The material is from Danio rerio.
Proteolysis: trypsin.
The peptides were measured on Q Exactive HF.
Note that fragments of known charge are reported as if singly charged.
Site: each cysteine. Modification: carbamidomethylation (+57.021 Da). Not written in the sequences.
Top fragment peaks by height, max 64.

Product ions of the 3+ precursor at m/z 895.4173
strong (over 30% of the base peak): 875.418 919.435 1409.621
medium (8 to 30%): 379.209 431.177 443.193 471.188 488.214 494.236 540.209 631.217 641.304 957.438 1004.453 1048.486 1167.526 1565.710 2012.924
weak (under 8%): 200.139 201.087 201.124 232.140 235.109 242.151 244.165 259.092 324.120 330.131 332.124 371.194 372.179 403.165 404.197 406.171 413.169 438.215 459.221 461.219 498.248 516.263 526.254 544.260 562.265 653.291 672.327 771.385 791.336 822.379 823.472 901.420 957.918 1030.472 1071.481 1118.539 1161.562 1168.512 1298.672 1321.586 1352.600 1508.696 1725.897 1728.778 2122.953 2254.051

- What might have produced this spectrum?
    TAEELQVANYGVGGQYEPHFDFGR (0.99)

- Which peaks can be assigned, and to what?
  232.14: y2 +GR | 379.21: y3 +F | 494.24: y4 +D | 641.30: y5 +F | 875.42: y7 +PH | 438.22: y7^2 | 1004.45: y8 +E | 1167.53: y9 +Y | 1352.60: y11 +GQ | 1409.62: y12 +G | 1508.70: y13 +V | 1565.71: y14 +G | 1728.78: y15 +Y | 957.44: y17^2 +AN | 2012.92: y18 +V | 2254.05: y20 +LQ | 431.18: b4 | 544.26: b5 +L | 672.33: b6 +Q | 771.39: b7 +V | 2122.95: y19-H2O | 1118.54: y20-H2O^2 | 413.17: b4-H2O | 526.25: b5-H2O | 516.26: a5 | 201.09: internal AE | 242.15: internal LQ | 259.09: internal EE | 330.13: internal AEE | 371.19: internal ELQ | 372.18: internal EEL | 406.17: internal ANYG

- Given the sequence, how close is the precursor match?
  Calculated m/z: 895.4174; error: -0.1 ppm.

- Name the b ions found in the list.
  b4, b5, b6 and b7.

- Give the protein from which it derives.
  Prolyl 4-hydroxylase subunit alpha-1a isoform X1 (p4ha1a, A0AC58GVP4), residues 480 to 503; the same sequence is also encoded elsewhere (other genes: 1).

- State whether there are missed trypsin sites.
  Missed cleavages: none.